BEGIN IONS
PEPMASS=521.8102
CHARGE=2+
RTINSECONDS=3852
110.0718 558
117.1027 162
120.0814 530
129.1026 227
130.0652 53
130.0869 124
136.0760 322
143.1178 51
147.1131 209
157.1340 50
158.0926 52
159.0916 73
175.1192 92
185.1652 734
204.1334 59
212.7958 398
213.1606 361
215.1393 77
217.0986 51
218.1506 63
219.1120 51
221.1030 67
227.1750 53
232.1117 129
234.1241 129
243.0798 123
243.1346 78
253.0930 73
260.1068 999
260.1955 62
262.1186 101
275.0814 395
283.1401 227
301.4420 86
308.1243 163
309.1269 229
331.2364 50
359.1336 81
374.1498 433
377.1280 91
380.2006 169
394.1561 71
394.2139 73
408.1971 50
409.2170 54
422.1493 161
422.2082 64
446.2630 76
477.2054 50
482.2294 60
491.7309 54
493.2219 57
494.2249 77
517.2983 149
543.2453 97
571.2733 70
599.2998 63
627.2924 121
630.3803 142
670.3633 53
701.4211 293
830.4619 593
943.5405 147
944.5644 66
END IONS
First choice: VLEALADALK, 99%
Modifications: none; Molecular formula: C47H83N11O15; Theoretical neutral mass: 1041.6070 Da; Error: -1.1 ppm; Matched intensity: 30%; Backbone bonds with an ion: 9 of 9; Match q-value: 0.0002; Species: Danio rerio; Stretches of unproven order: none
Interpreted peaks: 147.1131 -> y1, 260.1955 -> y2, 331.2364 -> y3, 446.2630 -> y4, 517.2983 -> y5, 630.3803 -> y6, 701.4211 -> y7, 830.4619 -> y8, 943.5405 -> y9, 213.1606 -> b2, 129.1026 -> y1-H2O, 130.0869 -> y1-NH3, 185.1652 -> a2

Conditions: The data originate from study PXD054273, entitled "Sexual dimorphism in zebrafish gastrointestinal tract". Organism(s): Danio rerio. Sample conditions: material: gastrointestinal tract. For digestion, trypsin was used. Mass spectrometer Q Exactive HF, fragmentation HCD.